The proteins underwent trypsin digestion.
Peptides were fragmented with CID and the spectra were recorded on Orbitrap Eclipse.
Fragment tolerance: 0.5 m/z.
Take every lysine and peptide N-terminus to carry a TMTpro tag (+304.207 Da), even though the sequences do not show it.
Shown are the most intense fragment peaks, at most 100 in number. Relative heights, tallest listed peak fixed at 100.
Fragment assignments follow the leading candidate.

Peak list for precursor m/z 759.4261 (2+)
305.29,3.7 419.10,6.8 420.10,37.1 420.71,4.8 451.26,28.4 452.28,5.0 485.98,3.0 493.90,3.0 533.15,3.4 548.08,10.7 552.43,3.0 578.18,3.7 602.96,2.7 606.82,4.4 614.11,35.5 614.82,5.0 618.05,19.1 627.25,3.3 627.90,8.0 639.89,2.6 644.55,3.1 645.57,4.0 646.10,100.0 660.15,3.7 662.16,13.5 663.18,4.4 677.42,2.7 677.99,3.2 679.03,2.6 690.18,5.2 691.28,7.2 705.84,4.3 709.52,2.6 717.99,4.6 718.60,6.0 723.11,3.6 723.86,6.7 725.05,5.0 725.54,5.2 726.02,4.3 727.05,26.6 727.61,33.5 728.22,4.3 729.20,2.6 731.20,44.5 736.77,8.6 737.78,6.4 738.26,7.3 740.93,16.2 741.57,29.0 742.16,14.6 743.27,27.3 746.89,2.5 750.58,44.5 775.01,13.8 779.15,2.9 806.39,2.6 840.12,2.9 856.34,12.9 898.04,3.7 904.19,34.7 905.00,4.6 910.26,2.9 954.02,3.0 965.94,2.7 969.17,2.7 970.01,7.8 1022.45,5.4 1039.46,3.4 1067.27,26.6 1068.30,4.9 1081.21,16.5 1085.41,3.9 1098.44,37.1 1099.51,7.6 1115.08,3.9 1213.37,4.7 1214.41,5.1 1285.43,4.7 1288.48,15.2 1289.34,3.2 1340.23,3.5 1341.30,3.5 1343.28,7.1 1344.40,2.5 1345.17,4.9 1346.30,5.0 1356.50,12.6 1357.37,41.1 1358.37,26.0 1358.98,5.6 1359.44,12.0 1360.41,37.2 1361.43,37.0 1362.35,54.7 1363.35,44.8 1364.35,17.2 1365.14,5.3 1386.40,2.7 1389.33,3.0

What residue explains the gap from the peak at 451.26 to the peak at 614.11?
They sit 162.85 apart, and that matches tyrosine (Y) (residue mass 163.06).

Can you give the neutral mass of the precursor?
From (m/z − 1.00728) × 2 we get 1516.838 Da.

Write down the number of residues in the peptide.
The peptide is 7 residues long.

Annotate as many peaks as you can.
y1 +K (451.26), y2 +Y (614.11), y3 +E (743.27), y4 +I (856.34), y6 +QN (1098.44), b1 +D (420.10), b2 +Q (548.08), b3 +N (662.16), b5 +IE (904.19), b6 +Y (1067.27), precursor-H2O 2+ (750.58), y1 isotope (452.28), b3 isotope (663.18), b5 isotope (905.00), b6 isotope (1068.30), y6 isotope (1099.51)

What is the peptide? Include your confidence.
1) DQNIEYK (confident, 98%)